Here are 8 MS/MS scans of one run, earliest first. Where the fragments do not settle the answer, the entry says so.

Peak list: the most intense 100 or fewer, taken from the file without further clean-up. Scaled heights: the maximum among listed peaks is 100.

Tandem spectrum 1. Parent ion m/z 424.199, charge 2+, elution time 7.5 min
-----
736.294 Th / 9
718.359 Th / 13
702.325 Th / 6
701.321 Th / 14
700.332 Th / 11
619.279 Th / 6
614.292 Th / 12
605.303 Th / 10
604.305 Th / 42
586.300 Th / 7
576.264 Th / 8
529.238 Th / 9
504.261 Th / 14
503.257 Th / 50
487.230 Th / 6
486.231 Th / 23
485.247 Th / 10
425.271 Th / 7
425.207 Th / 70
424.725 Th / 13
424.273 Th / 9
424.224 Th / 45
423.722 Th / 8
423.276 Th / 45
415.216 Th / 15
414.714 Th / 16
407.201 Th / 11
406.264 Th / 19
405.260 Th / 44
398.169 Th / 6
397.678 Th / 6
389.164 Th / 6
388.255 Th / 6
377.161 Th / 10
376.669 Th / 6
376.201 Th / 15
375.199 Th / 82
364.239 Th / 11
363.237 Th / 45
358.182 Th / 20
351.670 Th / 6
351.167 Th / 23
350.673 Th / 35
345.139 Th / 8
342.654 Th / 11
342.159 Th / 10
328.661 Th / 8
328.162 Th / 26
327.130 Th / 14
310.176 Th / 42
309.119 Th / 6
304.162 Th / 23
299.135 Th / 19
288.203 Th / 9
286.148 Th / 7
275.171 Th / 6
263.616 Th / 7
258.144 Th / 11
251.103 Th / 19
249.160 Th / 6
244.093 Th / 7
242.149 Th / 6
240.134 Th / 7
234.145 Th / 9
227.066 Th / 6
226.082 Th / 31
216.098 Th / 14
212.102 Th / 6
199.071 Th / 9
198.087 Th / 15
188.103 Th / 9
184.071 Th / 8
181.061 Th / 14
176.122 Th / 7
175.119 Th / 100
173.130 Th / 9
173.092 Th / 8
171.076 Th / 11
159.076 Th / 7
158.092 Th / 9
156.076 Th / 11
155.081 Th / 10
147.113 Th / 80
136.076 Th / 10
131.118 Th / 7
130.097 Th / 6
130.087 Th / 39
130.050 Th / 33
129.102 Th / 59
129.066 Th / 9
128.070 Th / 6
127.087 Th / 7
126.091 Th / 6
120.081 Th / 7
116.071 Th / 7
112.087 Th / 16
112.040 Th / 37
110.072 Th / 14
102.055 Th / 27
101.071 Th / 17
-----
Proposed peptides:
1. (ac)-SNTQAER, secure, 99%
Bonds covered: 6 of 6; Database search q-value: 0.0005
Matched peaks: 101.07 [imm(Q)], 102.06 [a1], 112.09 [imm(R-NH3)], 130.05 [b1], 158.09 [y1-NH3], 175.12 [y1], 176.12 [y1 13C], 216.10 [a2], 226.08 [b2-H2O], 227.07 [b2-NH3], 244.09 [b2], 286.15 [y2-H2O], 304.16 [y2], 327.13 [b3-H2O], 345.14 [b3], 350.67 [y6-H2O++], 351.17 [y6-NH3++], 351.67 [y6-NH3++ 13C], 375.20 [y3], 376.20 [y3 13C], 485.25 [y4-H2O], 486.23 [y4-NH3], 503.26 [y4], 504.26 [y4 13C], 586.30 [y5-H2O], 604.31 [y5], 605.30 [y5 13C], 700.33 [y6-H2O], 701.32 [y6-NH3], 702.33 [y6-NH3 13C]

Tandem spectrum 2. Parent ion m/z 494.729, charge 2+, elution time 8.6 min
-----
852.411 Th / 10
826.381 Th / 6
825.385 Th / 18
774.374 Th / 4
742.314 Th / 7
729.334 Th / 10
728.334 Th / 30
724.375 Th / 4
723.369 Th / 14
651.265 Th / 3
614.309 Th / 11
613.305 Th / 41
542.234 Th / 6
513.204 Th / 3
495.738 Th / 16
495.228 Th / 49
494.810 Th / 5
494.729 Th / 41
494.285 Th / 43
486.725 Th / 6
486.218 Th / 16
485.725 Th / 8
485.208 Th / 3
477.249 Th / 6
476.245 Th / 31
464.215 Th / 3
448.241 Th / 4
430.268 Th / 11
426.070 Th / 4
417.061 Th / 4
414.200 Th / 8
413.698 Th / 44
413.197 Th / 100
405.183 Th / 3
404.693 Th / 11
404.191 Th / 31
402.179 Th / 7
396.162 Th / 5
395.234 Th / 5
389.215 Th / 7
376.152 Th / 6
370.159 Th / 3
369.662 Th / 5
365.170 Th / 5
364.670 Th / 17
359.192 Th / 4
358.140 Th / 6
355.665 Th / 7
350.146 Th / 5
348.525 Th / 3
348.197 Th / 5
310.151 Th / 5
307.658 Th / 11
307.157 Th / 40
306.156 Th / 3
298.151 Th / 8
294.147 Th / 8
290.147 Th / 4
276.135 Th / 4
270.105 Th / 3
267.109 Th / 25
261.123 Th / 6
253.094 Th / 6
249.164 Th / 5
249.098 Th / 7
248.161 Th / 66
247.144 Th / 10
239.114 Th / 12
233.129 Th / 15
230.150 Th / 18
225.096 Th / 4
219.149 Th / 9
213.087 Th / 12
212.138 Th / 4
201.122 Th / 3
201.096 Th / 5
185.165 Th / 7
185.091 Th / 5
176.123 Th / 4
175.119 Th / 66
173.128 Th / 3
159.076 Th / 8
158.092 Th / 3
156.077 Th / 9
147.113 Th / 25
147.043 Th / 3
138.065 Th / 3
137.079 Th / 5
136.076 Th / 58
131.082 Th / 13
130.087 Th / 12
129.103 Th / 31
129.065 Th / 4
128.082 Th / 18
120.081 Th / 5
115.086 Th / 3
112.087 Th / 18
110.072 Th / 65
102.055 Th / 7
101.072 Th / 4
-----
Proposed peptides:
1. YPDHSVDR, secure, 99%
Bonds covered: 7 of 7; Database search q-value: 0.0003
Matched peaks: 110.07 [imm(H)], 112.09 [imm(R-NH3)], 136.08 [imm(Y)], 137.08 [imm(Y) 13C], 158.09 [y1-NH3], 175.12 [y1], 176.12 [y1 13C], 185.09 [internal-PD-CO], 213.09 [internal-PD], 233.13 [a2], 253.09 [internal-DH], 261.12 [b2], 290.15 [y2], 298.15 [y5-H2O++], 307.16 [y5++], 307.66 [y5++ 13C], 350.15 [internal-PDH], 355.67 [y6-H2O++], 358.14 [b3-H2O], 364.67 [y6++], 365.17 [y6++ 13C], 376.15 [b3], 389.22 [y3], 404.19 [y7-H2O++], 404.69 [y7-H2O++ 13C], 413.20 [y7++], 413.70 [y7++ 13C], 414.20 [y7++ 13C2], 476.25 [y4], 477.25 [y4 13C], 485.73 [precursor-H2O++], 486.22 [precursor-NH3++], 486.73 [precursor-NH3++ 13C], 494.73 [precursor++], 495.23 [precursor++ 13C], 613.31 [y5], 614.31 [y5 13C], 728.33 [y6], 729.33 [y6 13C], 825.39 [y7], 826.38 [y7 13C]

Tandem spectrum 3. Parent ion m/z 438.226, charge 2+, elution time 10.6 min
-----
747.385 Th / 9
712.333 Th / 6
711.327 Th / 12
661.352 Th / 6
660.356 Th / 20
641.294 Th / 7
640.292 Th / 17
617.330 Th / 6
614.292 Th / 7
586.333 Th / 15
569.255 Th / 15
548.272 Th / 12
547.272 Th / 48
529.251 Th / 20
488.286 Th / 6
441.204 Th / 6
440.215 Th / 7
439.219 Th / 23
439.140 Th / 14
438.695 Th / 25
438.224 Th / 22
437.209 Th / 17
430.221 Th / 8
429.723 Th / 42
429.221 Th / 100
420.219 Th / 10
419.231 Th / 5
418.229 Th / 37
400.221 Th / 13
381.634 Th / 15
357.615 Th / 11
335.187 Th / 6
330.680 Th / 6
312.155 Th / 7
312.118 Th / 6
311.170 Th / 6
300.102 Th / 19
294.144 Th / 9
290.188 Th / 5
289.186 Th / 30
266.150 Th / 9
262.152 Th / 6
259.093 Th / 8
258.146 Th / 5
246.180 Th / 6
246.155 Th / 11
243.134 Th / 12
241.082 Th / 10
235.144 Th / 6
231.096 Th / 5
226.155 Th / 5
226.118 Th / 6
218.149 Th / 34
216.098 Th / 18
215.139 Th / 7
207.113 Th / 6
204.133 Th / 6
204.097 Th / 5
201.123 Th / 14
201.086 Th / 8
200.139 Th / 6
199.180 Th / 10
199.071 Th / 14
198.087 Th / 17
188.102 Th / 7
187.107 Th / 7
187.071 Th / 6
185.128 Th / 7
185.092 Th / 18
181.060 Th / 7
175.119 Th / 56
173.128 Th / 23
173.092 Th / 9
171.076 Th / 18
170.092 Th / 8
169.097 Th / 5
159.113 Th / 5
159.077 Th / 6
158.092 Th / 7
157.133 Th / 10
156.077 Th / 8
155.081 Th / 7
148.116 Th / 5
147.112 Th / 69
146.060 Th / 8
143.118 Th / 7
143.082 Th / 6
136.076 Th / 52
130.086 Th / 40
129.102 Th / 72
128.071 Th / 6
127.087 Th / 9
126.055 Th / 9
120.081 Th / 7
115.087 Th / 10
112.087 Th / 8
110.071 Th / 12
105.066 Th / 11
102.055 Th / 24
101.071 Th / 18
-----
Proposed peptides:
1. QSLEEAAK, secure, 99%
Bonds covered: 7 of 7; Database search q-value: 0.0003
Matched peaks: 101.07 [a1], 102.06 [imm(E)], 115.09 [internal-AA-CO], 129.10 [y1-H2O], 130.09 [y1-NH3], 143.08 [internal-AA], 147.11 [y1], 148.12 [y1 13C], 173.09 [internal-EA-CO], 188.10 [a2], 198.09 [b2-H2O], 199.07 [b2-NH3], 200.14 [y2-H2O], 201.09 [internal-EA], 201.12 [y2-NH3], 215.14 [internal-LE-CO], 216.10 [b2], 218.15 [y2], 231.10 [internal-EE-CO], 241.08 [internal-EE-H2O], 243.13 [internal-LE], 259.09 [internal-EE], 289.19 [y3], 290.19 [y3 13C], 311.17 [b3-H2O], 312.16 [b3-NH3], 330.68 [y6++], 400.22 [y4-H2O], 418.23 [y4], 419.23 [y4 13C], 429.22 [precursor-H2O++], 429.72 [precursor-H2O++ 13C], 430.22 [precursor-H2O++ 13C2], 438.22 [precursor++], 440.22 [b4-H2O], 547.27 [y5], 548.27 [y5 13C], 569.26 [b5-H2O], 640.29 [b6-H2O], 641.29 [b6-H2O 13C], 660.36 [y6], 711.33 [b7-H2O], 712.33 [b7-H2O 13C], 747.39 [y7]

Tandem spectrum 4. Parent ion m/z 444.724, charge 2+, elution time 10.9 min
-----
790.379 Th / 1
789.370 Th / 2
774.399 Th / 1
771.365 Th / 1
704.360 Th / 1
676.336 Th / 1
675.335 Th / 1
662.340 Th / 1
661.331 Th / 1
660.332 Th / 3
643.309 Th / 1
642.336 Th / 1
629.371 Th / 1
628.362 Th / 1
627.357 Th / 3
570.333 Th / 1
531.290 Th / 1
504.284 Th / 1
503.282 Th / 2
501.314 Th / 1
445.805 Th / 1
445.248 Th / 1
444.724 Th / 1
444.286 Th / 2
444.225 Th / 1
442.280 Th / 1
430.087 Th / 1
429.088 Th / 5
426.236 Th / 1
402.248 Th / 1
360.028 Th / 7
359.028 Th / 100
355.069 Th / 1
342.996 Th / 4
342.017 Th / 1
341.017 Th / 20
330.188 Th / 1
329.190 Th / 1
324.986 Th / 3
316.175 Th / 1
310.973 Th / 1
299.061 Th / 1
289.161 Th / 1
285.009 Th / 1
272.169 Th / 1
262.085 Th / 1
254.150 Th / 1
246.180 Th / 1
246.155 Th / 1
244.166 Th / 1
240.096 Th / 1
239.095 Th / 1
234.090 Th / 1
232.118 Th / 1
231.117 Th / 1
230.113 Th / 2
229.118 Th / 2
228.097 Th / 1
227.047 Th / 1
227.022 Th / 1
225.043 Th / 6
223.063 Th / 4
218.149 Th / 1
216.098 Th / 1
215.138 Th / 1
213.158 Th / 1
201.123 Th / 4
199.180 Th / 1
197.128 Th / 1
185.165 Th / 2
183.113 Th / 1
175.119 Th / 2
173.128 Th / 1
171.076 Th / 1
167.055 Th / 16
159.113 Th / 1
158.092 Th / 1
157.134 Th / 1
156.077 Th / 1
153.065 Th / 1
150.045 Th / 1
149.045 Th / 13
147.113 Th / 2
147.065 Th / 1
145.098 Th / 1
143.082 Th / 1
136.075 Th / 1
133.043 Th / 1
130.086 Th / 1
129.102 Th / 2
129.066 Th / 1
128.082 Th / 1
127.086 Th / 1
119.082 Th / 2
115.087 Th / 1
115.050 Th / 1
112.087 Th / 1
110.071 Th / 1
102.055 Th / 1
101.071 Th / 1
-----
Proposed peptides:
1. VEEELNR, favoured, 80%
2. VEEENIR, outside chance, 10%
Matched peaks, assuming the first: 102.06 [imm(E)], 112.09 [imm(R-NH3)], 158.09 [y1-NH3], 175.12 [y1], 201.12 [a2], 229.12 [b2], 289.16 [y2], 402.25 [y3], 444.72 [precursor++], 531.29 [y4], 643.31 [y5-NH3], 660.33 [y5], 661.33 [y5 13C], 662.34 [y5 13C2], 771.37 [y6-H2O], 789.37 [y6], 790.38 [y6 13C]

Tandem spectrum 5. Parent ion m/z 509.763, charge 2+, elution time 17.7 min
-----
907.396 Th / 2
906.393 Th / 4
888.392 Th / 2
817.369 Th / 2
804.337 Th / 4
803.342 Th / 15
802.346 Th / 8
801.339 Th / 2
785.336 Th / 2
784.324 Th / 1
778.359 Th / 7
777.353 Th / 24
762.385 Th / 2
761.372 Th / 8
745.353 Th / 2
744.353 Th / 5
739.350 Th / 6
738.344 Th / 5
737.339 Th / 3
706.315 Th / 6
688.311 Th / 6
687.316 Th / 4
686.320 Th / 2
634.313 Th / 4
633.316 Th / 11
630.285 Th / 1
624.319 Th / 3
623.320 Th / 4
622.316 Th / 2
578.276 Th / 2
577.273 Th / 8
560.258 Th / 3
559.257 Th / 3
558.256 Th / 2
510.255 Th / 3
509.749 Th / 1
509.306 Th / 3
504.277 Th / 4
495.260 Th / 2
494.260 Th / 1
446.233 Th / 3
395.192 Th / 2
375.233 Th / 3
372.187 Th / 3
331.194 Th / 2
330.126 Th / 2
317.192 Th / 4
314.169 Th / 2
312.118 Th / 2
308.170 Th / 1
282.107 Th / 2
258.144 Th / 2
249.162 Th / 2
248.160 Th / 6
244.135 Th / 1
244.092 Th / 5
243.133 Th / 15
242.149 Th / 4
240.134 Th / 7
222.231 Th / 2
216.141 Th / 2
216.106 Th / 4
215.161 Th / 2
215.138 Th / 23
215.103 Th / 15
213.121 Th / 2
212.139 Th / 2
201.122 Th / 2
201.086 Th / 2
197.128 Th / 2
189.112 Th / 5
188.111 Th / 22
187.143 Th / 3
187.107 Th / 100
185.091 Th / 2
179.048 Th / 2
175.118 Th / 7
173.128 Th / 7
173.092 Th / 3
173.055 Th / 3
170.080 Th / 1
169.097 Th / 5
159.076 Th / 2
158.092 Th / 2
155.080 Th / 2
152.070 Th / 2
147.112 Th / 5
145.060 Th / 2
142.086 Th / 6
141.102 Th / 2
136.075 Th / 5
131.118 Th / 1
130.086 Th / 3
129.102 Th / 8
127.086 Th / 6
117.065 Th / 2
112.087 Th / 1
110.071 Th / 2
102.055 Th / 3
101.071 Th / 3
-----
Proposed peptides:
1. GSLQEESLR, probable, 90%
Bonds covered: 6 of 8; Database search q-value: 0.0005
Matched peaks: 101.07 [imm(Q)], 102.06 [imm(E)], 112.09 [imm(R-NH3)], 117.07 [a2], 145.06 [b2], 158.09 [y1-NH3], 175.12 [y1], 240.13 [b3-H2O], 258.14 [b3], 372.19 [y6-H2O++], 375.23 [y3], 504.28 [y4], 633.32 [y5], 744.35 [y6-NH3], 745.35 [y6-NH3 13C], 761.37 [y6]
Probable second peptide in the scan: DVDGAYM(ox)TK, charge 2, m/z 508.22; its peaks: 147.11 [y1], 215.10 [b2], 248.16 [y2], 330.13 [b3], 395.19 [y3], 558.26 [y4], 801.34 [y7]

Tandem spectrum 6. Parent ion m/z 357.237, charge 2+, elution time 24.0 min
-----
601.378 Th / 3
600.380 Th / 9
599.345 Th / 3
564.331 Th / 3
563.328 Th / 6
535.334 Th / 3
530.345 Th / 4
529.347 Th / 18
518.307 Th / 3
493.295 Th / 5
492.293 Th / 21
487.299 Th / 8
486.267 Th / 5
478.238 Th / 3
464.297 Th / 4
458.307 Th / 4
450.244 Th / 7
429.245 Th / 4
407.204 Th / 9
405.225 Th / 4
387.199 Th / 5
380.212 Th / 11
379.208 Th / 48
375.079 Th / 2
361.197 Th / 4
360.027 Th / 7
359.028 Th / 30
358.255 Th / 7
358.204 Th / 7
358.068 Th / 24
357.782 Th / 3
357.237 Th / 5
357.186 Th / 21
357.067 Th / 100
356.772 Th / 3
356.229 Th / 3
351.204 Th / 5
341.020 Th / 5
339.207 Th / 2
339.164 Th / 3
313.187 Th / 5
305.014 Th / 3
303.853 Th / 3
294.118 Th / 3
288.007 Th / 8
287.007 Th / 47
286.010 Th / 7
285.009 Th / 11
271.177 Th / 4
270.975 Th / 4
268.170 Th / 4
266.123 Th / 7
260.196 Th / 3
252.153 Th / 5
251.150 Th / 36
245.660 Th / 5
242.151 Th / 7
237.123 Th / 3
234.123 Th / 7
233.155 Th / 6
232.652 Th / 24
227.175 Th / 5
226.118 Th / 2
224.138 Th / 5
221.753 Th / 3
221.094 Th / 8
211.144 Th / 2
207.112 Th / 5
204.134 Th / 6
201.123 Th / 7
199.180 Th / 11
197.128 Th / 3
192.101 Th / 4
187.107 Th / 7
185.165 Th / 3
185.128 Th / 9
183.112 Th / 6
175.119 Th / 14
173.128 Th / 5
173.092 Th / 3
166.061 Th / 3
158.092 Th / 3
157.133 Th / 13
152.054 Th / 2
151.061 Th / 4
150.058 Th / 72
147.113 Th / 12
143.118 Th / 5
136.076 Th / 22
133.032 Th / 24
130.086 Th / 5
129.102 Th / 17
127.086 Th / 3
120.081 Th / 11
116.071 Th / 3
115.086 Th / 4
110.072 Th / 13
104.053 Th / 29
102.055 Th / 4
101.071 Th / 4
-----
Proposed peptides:
1. LAAAVLR, probable, 90%
Bonds covered: 4 of 6; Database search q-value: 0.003
Matched peaks: 157.13 [a2], 158.09 [y1-NH3], 175.12 [y1], 185.13 [b2], 271.18 [y2-NH3], 357.24 [precursor++], 458.31 [y4], 529.35 [y5], 600.38 [y6], 601.38 [y6 13C]

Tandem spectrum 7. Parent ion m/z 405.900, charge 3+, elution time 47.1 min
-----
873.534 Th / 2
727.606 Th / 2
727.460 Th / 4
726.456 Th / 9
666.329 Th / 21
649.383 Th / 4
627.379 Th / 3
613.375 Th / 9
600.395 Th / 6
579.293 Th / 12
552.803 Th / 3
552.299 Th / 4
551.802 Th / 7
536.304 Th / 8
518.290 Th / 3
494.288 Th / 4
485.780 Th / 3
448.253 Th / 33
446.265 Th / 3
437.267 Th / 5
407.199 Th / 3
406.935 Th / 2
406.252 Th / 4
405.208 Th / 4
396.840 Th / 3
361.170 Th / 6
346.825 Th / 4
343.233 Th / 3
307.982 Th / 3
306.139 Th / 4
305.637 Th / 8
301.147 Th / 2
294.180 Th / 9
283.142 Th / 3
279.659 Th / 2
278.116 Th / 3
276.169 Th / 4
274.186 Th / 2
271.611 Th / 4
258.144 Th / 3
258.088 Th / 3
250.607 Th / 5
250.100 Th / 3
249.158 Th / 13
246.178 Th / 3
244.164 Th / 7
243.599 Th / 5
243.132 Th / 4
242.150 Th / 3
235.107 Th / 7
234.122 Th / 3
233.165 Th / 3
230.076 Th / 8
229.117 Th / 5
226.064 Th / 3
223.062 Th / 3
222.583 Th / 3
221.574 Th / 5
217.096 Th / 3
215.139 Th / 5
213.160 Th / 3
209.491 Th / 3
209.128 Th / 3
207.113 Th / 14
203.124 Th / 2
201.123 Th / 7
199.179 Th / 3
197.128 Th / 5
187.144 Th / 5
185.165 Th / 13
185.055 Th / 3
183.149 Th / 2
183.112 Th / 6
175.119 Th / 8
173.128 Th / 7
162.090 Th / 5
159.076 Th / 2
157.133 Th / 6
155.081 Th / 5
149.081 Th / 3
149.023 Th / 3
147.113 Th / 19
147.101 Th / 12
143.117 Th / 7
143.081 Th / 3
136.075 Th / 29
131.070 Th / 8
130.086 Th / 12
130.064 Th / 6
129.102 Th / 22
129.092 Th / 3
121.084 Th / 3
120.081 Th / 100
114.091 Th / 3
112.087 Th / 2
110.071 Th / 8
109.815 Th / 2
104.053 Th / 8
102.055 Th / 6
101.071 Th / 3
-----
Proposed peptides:
1. LDNFINRPVK, secure, 99%
Bonds covered: 8 of 9; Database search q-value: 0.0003
Matched peaks: 112.09 [imm(R-NH3)], 120.08 [imm(F)], 121.08 [imm(F) 13C], 129.10 [y1-H2O], 130.09 [y1-NH3], 147.11 [y1], 201.12 [a2], 229.12 [b2], 246.18 [y2], 343.23 [y3], 437.27 [y7++], 485.78 [y8-NH3++], 494.29 [y8++], 551.80 [y9++], 552.30 [y9++ 13C], 552.80 [y9++ 13C2], 613.38 [y5], 726.46 [y6], 727.46 [y6 13C], 873.53 [y7]

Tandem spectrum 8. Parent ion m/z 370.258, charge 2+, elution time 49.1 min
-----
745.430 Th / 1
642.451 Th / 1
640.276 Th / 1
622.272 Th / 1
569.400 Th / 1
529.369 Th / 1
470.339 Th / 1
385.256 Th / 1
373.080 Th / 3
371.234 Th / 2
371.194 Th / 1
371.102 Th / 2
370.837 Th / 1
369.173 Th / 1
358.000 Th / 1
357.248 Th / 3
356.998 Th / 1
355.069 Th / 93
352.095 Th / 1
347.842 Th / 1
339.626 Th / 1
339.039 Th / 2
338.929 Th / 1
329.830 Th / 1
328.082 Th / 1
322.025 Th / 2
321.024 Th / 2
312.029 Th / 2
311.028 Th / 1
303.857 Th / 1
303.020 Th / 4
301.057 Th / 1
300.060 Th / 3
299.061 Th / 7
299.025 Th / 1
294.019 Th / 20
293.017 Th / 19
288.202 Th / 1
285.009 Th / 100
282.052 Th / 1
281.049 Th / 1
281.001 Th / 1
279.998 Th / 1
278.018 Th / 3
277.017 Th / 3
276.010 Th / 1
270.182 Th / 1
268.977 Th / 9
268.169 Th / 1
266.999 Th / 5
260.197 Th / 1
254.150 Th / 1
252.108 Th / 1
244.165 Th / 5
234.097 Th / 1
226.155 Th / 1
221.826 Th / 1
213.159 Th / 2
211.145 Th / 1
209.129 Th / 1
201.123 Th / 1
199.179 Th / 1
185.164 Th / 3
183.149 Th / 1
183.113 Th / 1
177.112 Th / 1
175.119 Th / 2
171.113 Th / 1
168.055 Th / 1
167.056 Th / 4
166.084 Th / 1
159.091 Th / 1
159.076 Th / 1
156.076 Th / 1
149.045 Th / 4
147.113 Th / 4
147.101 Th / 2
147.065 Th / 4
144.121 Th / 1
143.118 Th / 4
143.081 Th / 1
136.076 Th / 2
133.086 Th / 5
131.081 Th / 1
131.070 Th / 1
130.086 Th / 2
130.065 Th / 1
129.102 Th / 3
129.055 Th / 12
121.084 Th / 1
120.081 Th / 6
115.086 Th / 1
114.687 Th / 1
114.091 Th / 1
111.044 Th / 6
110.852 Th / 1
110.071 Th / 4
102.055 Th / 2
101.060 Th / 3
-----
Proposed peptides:
1. GLVLLPK, probable, 85%
2. something else, outside chance, 15%
Bonds covered: 5 of 6; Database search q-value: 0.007
Matched peaks: 129.10 [y1-H2O], 130.09 [y1-NH3], 143.12 [a2], 144.12 [a2 13C], 147.11 [y1], 171.11 [b2], 226.16 [y2-H2O], 244.17 [y2], 270.18 [b3], 357.25 [y3], 470.34 [y4], 569.40 [y5]

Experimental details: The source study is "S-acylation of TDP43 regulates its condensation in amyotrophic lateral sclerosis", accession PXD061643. Origin (species): Homo sapiens. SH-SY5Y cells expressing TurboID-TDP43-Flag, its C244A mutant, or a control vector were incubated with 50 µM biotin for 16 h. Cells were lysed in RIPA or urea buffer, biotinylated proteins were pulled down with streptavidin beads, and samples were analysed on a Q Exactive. Sample conditions: strain: SH-SY5Y; material: cells; genotype: TurboID-TDP43 wild type; extract: streptavidin pull-down. Digestion: trypsin. Run on Q Exactive, fragmented with HCD.